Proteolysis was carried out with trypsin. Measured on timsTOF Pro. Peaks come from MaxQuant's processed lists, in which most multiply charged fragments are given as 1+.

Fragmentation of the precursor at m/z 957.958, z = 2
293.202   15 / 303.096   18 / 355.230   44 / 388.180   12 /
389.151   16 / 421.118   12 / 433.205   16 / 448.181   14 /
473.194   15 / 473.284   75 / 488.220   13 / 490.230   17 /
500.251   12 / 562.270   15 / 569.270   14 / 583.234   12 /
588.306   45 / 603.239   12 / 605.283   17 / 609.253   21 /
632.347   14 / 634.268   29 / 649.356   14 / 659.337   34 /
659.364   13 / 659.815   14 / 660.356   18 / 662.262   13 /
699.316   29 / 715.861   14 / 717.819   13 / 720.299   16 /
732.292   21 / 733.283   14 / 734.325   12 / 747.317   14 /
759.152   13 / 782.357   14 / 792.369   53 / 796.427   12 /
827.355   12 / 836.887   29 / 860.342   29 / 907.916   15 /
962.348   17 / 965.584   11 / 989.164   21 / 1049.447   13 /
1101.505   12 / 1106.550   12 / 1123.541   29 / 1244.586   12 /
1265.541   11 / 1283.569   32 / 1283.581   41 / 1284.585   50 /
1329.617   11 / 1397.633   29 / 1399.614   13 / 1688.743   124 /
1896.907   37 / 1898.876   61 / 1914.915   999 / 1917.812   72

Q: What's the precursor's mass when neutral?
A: 1913.901 Da, found by subtracting 1.00728 from the m/z and multiplying the difference by 2.

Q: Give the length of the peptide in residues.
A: 16 residues long.

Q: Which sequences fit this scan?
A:
* LLQYNC[Carbamidomethyl]PTEHADLQGR: 99%

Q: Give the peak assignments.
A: b3 at 355.230, y4 at 473.284, y10^2 at 562.270, y5 at 588.306, b5 at 632.347, y6 at 659.337, y12^2 at 699.316, b6 at 792.369, b9-H2O at 1101.505, y10 at 1123.541, y11 at 1283.581, y11 isotope at 1284.585, y12 at 1397.633, y14 at 1688.743, p at 1914.915

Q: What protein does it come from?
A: Uveal autoantigen with coiled-coil domains and ankyrin repeats (UACA, Q9BZF9), residues 120 to 135.

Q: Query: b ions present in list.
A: b3, b5 and b6.